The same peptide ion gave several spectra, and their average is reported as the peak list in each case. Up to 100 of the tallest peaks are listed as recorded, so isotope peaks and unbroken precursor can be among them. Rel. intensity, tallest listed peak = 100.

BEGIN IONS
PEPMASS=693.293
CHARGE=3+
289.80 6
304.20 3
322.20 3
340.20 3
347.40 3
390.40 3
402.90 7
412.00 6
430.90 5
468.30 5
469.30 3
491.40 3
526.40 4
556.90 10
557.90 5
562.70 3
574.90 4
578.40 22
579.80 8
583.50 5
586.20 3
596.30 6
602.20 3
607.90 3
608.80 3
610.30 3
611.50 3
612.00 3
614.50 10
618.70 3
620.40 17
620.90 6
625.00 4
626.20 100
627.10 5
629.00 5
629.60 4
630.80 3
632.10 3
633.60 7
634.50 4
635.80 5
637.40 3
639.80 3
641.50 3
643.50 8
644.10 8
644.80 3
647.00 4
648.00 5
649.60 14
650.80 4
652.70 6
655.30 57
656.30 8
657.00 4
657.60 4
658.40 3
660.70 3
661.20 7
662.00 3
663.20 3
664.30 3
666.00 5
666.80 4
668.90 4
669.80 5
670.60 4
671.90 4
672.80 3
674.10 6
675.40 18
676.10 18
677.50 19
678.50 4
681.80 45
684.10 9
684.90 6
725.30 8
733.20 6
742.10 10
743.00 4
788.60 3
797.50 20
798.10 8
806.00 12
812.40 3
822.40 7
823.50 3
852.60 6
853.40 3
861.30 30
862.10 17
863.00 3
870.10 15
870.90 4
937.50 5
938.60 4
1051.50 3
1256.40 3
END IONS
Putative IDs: {"DSHQQESTNNDEDSTSKR": "99%"}
Elemental formula: C78H124N28O39
Order not fixed by the main ion series: T8-N9, E12-D13, T15-R18
Assigned peaks:
491.40 → y4
578.40 → y5
822.40 → y7
937.50 → y8
1051.50 → y9
677.50 → y12++
806.00 → y14++
870.10 → y15++
626.20 → y16+++
655.30 → y17+++
340.20 → b3
468.30 → b4
596.30 → b5
725.30 → b6
812.40 → b7
1256.40 → b11
675.40 → y6-H2O
742.10 → y13++ or b13-H2O++
861.30 → y15-H2O++ or y15-NH3++
823.50 → y7 isotope

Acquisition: Taxon: Rattus norvegicus. Fragmentation by CID. Fragment tolerance: 0.5 m/z.